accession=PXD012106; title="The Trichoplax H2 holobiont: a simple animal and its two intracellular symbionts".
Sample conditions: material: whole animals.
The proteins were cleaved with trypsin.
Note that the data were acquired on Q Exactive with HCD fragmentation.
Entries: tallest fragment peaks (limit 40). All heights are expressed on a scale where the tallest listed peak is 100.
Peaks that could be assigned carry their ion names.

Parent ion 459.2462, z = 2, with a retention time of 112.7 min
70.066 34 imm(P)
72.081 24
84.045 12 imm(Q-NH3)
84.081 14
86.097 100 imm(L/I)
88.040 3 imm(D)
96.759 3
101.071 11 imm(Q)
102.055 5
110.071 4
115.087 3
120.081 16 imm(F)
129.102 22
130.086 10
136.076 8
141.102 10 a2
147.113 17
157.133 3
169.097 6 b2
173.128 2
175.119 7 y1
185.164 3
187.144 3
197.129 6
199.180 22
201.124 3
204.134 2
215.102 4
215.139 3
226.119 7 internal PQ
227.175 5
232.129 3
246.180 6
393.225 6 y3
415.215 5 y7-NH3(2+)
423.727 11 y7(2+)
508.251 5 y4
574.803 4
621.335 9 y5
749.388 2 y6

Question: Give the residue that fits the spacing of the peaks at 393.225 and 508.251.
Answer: The residue matching the gap of 115.026 is aspartate (D), residue mass 115.027.

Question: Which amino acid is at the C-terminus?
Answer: Arginine, i.e. R.

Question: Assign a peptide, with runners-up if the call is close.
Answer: APQIDFAR (99%)